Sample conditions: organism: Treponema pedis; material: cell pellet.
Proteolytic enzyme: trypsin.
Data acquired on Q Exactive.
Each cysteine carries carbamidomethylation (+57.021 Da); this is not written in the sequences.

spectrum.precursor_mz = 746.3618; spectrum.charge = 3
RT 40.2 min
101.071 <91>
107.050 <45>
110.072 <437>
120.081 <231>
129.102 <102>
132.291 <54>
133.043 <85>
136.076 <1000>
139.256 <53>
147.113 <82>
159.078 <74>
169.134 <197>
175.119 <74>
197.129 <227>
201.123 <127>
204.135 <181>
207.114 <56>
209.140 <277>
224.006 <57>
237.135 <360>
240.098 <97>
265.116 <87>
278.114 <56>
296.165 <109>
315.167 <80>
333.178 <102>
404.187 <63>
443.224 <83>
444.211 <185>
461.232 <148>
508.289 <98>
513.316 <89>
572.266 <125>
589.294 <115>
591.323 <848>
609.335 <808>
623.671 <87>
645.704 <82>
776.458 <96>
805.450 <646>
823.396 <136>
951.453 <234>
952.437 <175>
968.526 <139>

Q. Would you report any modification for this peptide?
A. No, nothing to report.

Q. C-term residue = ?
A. Lysine (K)

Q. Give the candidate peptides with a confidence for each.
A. HVGTLTPVYTGCGASFQQEGK
Reliability: almost certain

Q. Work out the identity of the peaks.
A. {"136.076": "imm Y", "591.323": "b6-H2O+", "609.335": "b6+", "110.072": "imm H", "237.135": "b2+", "209.140": "a2+", "951.453": "y9+", "120.081": "imm F", "197.129": "int(PV)", "169.134": "int(PV-CO)", "444.211": "y4-NH3+", "204.135": "y2+", "461.232": "y4+", "968.526": "b9+", "823.396": "y7+", "572.266": "y5-NH3+", "589.294": "y5+", "296.165": "b6-H2O++", "129.102": "y1-H2O+", "333.178": "y3+", "508.289": "b5+", "101.071": "imm Q", "265.116": "int(YT)", "133.043": "imm C(cam)", "443.224": "y4-H2O+", "147.113": "y1+", "315.167": "y3-H2O+", "159.078": "int(GT)"}

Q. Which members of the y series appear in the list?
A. y1, y2, y3, y4, y5, y7 and y9.